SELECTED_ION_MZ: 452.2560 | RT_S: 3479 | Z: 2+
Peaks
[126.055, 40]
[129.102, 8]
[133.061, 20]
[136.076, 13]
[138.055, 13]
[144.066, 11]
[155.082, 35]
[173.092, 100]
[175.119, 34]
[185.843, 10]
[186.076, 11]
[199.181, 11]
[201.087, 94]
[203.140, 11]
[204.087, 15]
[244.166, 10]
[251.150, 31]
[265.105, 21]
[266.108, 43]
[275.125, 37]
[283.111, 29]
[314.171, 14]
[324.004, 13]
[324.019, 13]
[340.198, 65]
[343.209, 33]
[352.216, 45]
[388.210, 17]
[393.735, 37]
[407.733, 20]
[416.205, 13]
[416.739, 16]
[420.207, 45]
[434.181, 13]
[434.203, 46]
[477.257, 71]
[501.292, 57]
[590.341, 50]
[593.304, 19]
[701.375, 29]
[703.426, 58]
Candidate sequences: {"AEIIHHLA": "99%"}
Monoisotopic mass: 902.4974 Da; Matched intensity: 56%; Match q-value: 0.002; From protein: Delta-1-pyrroline-5-carboxylate synthase (ALDH18A1, P54886); Residues: 386-393; Observed mass: 902.497 Da; Order not shown by the fragments: none
Peak assignments:
* 203.140 = y2
* 340.198 = y3
* 477.257 = y4
* 590.341 = y5
* 703.426 = y6
* 352.216 = y6²⁺
* 416.739 = y7²⁺
* 201.087 = b2
* 314.171 = b3
* 701.375 = b6
* 407.733 = b7²⁺
* 173.092 = a2
* 251.150 = int. IH
* 275.125 = int. HH
* 388.210 = int. IHH
* 501.292 = int. IIHH

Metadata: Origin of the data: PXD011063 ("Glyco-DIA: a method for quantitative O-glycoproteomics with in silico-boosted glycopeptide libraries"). The biological material was derived from Homo sapiens. Sample conditions: material: serum; depletion: top 12 abundant proteins depleted; extract: Jacalin lectin enrichment (T/Tn glycopeptides), high-pH fractionated. The protein sample was treated with trypsin for digestion. Fragmentation by HCD; spectra measured on Orbitrap Fusion.